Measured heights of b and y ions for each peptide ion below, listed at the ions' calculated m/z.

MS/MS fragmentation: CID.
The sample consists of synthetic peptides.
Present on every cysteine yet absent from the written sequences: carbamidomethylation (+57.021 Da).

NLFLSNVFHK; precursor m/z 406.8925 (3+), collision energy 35
	picco 147.113: 5 y1
	picco 216.124: 1 y3 2+
	picco 228.134: 15 b2
	picco 265.658: 1 y4 2+
	picco 284.172: 1 y2
	picco 366.195: 5 y6 2+
	picco 375.203: 5 b3
	picco 422.737: 21 y7 2+
	picco 431.240: 2 y3
	picco 488.287: 2 b4
	picco 496.272: 100 y8 2+
	picco 530.309: 1 y4
	picco 552.814: 8 y9 2+
	picco 575.319: 1 b5
	picco 644.352: 1 y5
	picco 689.362: 1 b6
	picco 731.383: 2 y6
	picco 844.468: 1 y7
	picco 991.536: 1 y8
	picco 1072.557: 1 b9

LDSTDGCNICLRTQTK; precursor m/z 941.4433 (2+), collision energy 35
	picco 316.150: 1 b3
	picco 376.219: 1 y3
	picco 417.198: 1 b4
	picco 477.267: 6 y4
	picco 532.225: 4 b5
	picco 567.308: 1 y9 2+
	picco 589.246: 1 b6
	picco 633.368: 14 y5
	picco 647.324: 2 y10 2+
	picco 675.834: 65 y11 2+
	picco 703.314: 2 b12 2+
	picco 733.348: 3 y12 2+
	picco 746.452: 7 y6
	picco 749.277: 3 b7
	picco 753.837: 2 b13 2+
	picco 783.872: 4 y13 2+
	picco 827.388: 100 y14 2+
	picco 863.320: 3 b8
	picco 868.391: 6 b15 2+
	picco 884.901: 6 y15 2+
	picco 906.483: 31 y7
	picco 1019.567: 6 y8
	picco 1133.609: 7 y9
	picco 1136.435: 3 b10
	picco 1249.519: 2 b11
	picco 1293.640: 2 y10
	picco 1350.662: 13 y11
	picco 1405.620: 4 b12
	picco 1465.689: 2 y12
	picco 1506.667: 2 b13
	picco 1634.726: 6 b14
	picco 1735.774: 1 b15

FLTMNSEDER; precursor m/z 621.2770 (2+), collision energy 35
	picco 175.119: 2 y1
	picco 261.160: 24 b2
	picco 304.162: 21 y2
	picco 318.135: 1 y5 2+
	picco 362.207: 24 b3
	picco 375.157: 5 y6 2+
	picco 419.188: 12 y3
	picco 491.201: 27 y8 2+
	picco 493.248: 5 b4
	picco 548.231: 14 y4
	picco 607.291: 10 b5
	picco 635.263: 18 y5
	picco 694.323: 3 b6
	picco 749.306: 41 y6
	picco 823.365: 3 b7
	picco 880.346: 21 y7
	picco 938.392: 19 b8
	picco 981.394: 100 y8
	picco 1067.435: 4 b9
	picco 1094.478: 2 y9

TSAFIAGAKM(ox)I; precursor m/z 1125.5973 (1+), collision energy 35
	picco 407.193: 31 b4
	picco 407.232: 31 y3
	picco 478.269: 19 y4
	picco 520.277: 9 b5
	picco 535.291: 62 y5
	picco 591.314: 19 b6
	picco 606.328: 75 y6
	picco 648.335: 13 b7
	picco 719.372: 100 b8
	picco 719.412: 100 y7
	picco 847.467: 56 b9
	picco 866.480: 27 y8
	picco 937.518: 18 y9
	picco 994.503: 95 b10
	picco 1024.550: 3 y10

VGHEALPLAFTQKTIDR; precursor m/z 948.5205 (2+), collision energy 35
	picco 290.146: 1 y2
	picco 294.156: 1 b3
	picco 403.230: 1 y3
	picco 409.232: 1 b8 2+
	picco 423.199: 4 b4
	picco 494.236: 10 b5
	picco 504.278: 3 y4
	picco 518.285: 1 b10 2+
	picco 596.838: 1 y10 2+
	picco 607.320: 38 b6
	picco 632.373: 2 y5
	picco 645.364: 2 y11 2+
	picco 696.885: 1 b13 2+
	picco 701.906: 1 y12 2+
	picco 704.373: 2 b7
	picco 737.425: 1 y13 2+
	picco 747.409: 1 b14 2+
	picco 760.431: 2 y6
	picco 801.946: 4 y14 2+
	picco 803.951: 1 b15 2+
	picco 817.457: 3 b8
	picco 861.465: 7 b16 2+
	picco 861.479: 7 y7
	picco 870.476: 17 y15 2+
	picco 888.494: 5 b9
	picco 898.986: 3 y16 2+
	picco 1008.547: 10 y8
	picco 1035.562: 3 b10
	picco 1079.584: 8 y9
	picco 1136.610: 1 b11
	picco 1192.668: 3 y10
	picco 1264.668: 1 b12
	picco 1289.721: 100 y11
	picco 1392.763: 2 b13
	picco 1402.805: 12 y12
	picco 1473.842: 9 y13
	picco 1493.811: 1 b14
	picco 1602.885: 3 y14
	picco 1606.895: 1 b15
	picco 1721.922: 4 b16
	picco 1739.944: 1 y15

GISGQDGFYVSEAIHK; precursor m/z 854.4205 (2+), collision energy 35
	picco 258.145: 1 b3
	picco 284.172: 9 y2
	picco 315.166: 1 b4
	picco 397.256: 6 y3
	picco 443.225: 4 b5
	picco 468.293: 15 y4
	picco 547.287: 1 y9 2+
	picco 558.252: 12 b6
	picco 575.798: 4 y10 2+
	picco 597.336: 13 y5
	picco 615.273: 3 b7
	picco 633.312: 4 y11 2+
	picco 684.367: 75 y6
	picco 697.341: 5 y12 2+
	picco 725.852: 37 y13 2+
	picco 762.342: 11 b8
	picco 769.368: 100 y14 2+
	picco 781.368: 9 b15 2+
	picco 783.436: 48 y7
	picco 825.910: 4 y15 2+
	picco 925.405: 8 b9
	picco 946.499: 77 y8
	picco 1024.473: 16 b10
	picco 1093.568: 20 y9
	picco 1111.505: 3 b11
	picco 1150.589: 74 y10
	picco 1240.548: 6 b12
	picco 1265.616: 46 y11
	picco 1311.585: 6 b13
	picco 1393.675: 3 y12
	picco 1424.669: 12 b14
	picco 1450.696: 5 y13
	picco 1537.728: 5 y14
	picco 1561.728: 9 b15

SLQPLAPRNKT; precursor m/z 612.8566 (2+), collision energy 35
	picco 201.123: 5 b2
	picco 248.160: 1 y2
	picco 308.182: 1 y5 2+
	picco 329.182: 9 b3
	picco 343.701: 1 y6 2+
	picco 362.203: 1 y3
	picco 400.243: 1 y7 2+
	picco 426.235: 1 b4
	picco 448.769: 20 y8 2+
	picco 512.799: 8 y9 2+
	picco 518.305: 1 y4
	picco 539.319: 4 b5
	picco 553.327: 11 b10 2+
	picco 569.341: 1 y10 2+
	picco 615.357: 1 y5
	picco 686.394: 13 y6
	picco 799.478: 4 y7
	picco 863.510: 1 b8
	picco 896.531: 100 y8
	picco 977.553: 1 b9
	picco 1024.590: 1 y9

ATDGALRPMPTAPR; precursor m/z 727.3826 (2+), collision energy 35
	picco 272.172: 1 y2
	picco 288.119: 1 b3
	picco 343.185: 1 b7 2+
	picco 343.209: 1 y3
	picco 345.140: 1 b4
	picco 385.205: 1 y7 2+
	picco 416.178: 1 b5
	picco 444.257: 1 y4
	picco 457.232: 1 b9 2+
	picco 463.255: 1 y8 2+
	picco 505.758: 1 b10 2+
	picco 519.797: 1 y9 2+
	picco 529.262: 1 b6
	picco 541.309: 3 y5
	picco 555.316: 1 y10 2+
	picco 556.282: 1 b11 2+
	picco 583.827: 100 y11 2+
	picco 591.800: 1 b12 2+
	picco 640.327: 1 b13 2+
	picco 641.340: 3 y12 2+
	picco 672.350: 1 y6
	picco 685.363: 6 b7
	picco 691.864: 1 y13 2+
	picco 769.403: 22 y7
	picco 782.416: 1 b8
	picco 913.456: 2 b9
	picco 925.504: 1 y8
	picco 1010.509: 1 b10
	picco 1038.588: 1 y9
	picco 1109.625: 1 y10
	picco 1111.556: 1 b11
	picco 1166.646: 1 y11
	picco 1182.594: 7 b12
	picco 1279.646: 2 b13
	picco 1281.673: 1 y12
	picco 1382.721: 1 y13

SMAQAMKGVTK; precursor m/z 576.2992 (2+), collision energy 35
	picco 219.080: 19 b2
	picco 248.160: 15 y2
	picco 290.117: 10 b3
	picco 332.197: 1 y6 2+
	picco 347.229: 4 y3
	picco 367.715: 3 y7 2+
	picco 403.188: 2 b8 2+
	picco 404.250: 27 y4
	picco 418.175: 5 b4
	picco 431.744: 11 y8 2+
	picco 467.263: 100 y9 2+
	picco 489.213: 13 b5
	picco 503.246: 7 b10 2+
	picco 532.345: 37 y5
	picco 532.783: 37 y10 2+
	picco 620.253: 6 b6
	picco 663.386: 37 y6
	picco 734.423: 68 y7
	picco 748.348: 3 b7
	picco 805.370: 7 b8
	picco 862.482: 23 y8
	picco 904.438: 22 b9
	picco 933.519: 39 y9
	picco 1005.486: 17 b10
	picco 1064.559: 1 y10

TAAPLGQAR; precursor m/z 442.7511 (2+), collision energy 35
	picco 173.092: 30 b2
	picco 175.119: 1 y1
	picco 216.122: 1 y4 2+
	picco 244.129: 39 b3
	picco 246.156: 2 y2
	picco 272.664: 1 y5 2+
	picco 321.190: 95 y6 2+
	picco 341.182: 1 b4
	picco 356.709: 98 y7 2+
	picco 374.215: 1 y3
	picco 392.227: 1 y8 2+
	picco 431.236: 15 y4
	picco 454.266: 5 b5
	picco 511.287: 1 b6
	picco 544.320: 5 y5
	picco 639.346: 1 b7
	picco 641.373: 100 y6
	picco 710.383: 1 b8
	picco 712.410: 30 y7
	picco 783.447: 1 y8